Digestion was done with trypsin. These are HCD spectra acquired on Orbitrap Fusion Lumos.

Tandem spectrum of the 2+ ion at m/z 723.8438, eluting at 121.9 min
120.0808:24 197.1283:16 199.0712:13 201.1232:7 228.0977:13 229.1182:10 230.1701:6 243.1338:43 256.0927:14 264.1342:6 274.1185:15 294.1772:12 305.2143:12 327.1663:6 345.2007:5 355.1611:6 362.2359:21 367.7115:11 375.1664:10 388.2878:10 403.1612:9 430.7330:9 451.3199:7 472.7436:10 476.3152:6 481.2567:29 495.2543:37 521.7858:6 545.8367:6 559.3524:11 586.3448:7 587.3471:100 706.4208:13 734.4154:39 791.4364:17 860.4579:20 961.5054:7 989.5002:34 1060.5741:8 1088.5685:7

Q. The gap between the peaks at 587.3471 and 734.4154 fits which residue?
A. That is a gap of 147.0683, so it matches phenylalanine (F) (residue mass 147.0684).

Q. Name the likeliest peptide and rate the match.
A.
  (tmtpro)-GPQFGS(ph)EVEL (0.99)

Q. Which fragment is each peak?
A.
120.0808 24 imm. F
197.1283 16 unknown
199.0712 13 unknown
201.1232 7 int(EV-CO)
228.0977 13 unknown
229.1182 10 int(EV)
230.1701 6 unknown
243.1338 43 y2-H2O
256.0927 14 unknown
264.1342 6 unknown
274.1185 15 unknown
294.1772 12 unknown
305.2143 12 tag ion
327.1663 6 unknown
345.2007 5 unknown
355.1611 6 unknown
362.2359 21 b1
367.7115 11 unknown
375.1664 10 unknown
388.2878 10 unknown
403.1612 9 unknown
430.7330 9 unknown
451.3199 7 unknown
472.7436 10 unknown
476.3152 6 unknown
481.2567 29 unknown
495.2543 37 unknown
521.7858 6 unknown
545.8367 6 unknown
559.3524 11 a3
586.3448 7 unknown
587.3471 100 b3
706.4208 13 a4
734.4154 39 b4
791.4364 17 b5
860.4579 20 b6-H3PO4
961.5054 7 unknown
989.5002 34 b7-H3PO4
1060.5741 8 unknown
1088.5685 7 b8-H3PO4